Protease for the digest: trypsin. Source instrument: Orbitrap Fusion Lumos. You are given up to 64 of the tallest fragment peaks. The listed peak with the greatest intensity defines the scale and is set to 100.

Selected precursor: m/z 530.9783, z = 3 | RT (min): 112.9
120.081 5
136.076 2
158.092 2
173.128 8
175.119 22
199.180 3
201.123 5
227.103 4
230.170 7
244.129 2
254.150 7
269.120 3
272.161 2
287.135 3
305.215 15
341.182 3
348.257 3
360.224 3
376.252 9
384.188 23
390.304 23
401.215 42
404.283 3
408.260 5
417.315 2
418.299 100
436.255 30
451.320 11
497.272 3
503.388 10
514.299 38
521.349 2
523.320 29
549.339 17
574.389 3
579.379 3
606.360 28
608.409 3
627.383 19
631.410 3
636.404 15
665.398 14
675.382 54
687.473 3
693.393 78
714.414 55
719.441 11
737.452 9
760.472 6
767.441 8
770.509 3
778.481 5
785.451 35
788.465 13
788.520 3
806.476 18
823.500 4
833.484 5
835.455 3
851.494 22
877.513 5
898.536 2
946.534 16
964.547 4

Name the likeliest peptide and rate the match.
[TMTpro]-MLGSLASIIPER [99%]

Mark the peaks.
m/z 693.393: b4
m/z 714.414: y6
m/z 675.382: b4-18
m/z 401.215: y3
m/z 514.299: y4
m/z 785.451: y7
m/z 436.255: b1
m/z 606.360: b3
m/z 384.188: y3-17
m/z 175.119: y1
m/z 627.383: y5
m/z 806.476: b5
m/z 549.339: b2
m/z 946.534: b7-18
m/z 305.215: whole tag
m/z 665.398: a4
m/z 788.465: b5-18
m/z 173.128: internal SL-28
m/z 767.441: y7-18
m/z 254.150: internal SLA-18
m/z 877.513: b6
m/z 778.481: a5
m/z 201.123: internal SL
m/z 408.260: a1
m/z 227.103: internal PE
m/z 964.547: b7
m/z 287.135: y2-17
m/z 497.272: y4-17
m/z 521.349: a2
m/z 272.161: internal SLA
m/z 898.536: y8
m/z 158.092: y1-17

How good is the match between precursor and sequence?
m/z calculated: 530.9785. Resulting error: -0.3 ppm.

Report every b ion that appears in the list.
b1, b2, b3, b4, b5, b6 and b7.

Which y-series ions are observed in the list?
y1, y3, y4, y5, y6, y7 and y8.

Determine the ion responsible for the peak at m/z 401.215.
m/z 401.215: y3, the last 3 residues (PER), charge 1+.